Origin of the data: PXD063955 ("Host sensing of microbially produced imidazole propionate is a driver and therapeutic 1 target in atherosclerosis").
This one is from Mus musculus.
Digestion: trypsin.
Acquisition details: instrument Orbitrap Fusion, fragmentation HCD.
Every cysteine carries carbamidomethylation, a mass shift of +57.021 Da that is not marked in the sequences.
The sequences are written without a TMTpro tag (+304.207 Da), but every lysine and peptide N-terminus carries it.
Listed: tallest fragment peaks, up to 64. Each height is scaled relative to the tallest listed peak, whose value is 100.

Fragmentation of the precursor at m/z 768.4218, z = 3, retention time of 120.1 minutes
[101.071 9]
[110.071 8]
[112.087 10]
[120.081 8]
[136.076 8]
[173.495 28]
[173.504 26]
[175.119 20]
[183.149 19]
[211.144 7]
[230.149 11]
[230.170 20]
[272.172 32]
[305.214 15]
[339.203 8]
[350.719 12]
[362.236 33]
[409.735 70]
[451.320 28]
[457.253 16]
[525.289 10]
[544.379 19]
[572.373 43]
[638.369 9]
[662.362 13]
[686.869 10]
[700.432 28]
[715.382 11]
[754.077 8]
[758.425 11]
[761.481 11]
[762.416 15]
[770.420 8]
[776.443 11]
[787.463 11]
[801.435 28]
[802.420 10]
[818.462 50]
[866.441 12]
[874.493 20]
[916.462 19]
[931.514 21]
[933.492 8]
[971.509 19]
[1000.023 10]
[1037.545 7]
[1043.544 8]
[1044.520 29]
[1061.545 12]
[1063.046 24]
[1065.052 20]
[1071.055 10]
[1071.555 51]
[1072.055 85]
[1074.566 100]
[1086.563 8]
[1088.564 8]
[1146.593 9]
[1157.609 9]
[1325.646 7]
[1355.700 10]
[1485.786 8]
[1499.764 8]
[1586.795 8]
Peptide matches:
#1 GPIQSSGPTIQDYLNRPR: 99%
Modifications: only the fixed ones
Molecular formula: C94[13C]7H164N28[15N]2O31
Mass error: +3.5 ppm
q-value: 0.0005
From protein: Protein FAM133B (Fam133b, Q9CVI2)
Taxon: Mus musculus
Residues the ladder does not order: P2-I3, P8-I10, Y13-R16
Matched peaks:
m/z 101.071: Q immonium
m/z 112.087: R-17 immonium
m/z 136.076: Y immonium
m/z 175.119: y1
m/z 183.149: int(PI-28)
m/z 211.144: int(PI)
m/z 272.172: y2
m/z 305.214: intact tag
m/z 339.203: int(PIQ)
m/z 362.236: b1
m/z 409.735: y6^2
m/z 525.289: y4-17
m/z 544.379: a3
m/z 572.373: b3
m/z 638.369: y5-17
m/z 686.869: y11^2
m/z 700.432: b4
m/z 715.382: y12^2
m/z 762.416: p-18^3
m/z 787.463: b5
m/z 801.435: y6-17
m/z 802.420: y14^2
m/z 818.462: y6
m/z 866.441: y15^2
m/z 874.493: b6
m/z 916.462: y7-17
m/z 931.514: b7
m/z 933.492: y7
m/z 971.509: y17^2
m/z 1043.544: y8-18
m/z 1044.520: y8-17
m/z 1061.545: y8
m/z 1157.609: y9-17
m/z 1355.700: y11-17
m/z 1485.786: b12
m/z 1499.764: y13-17
m/z 1586.795: y14-17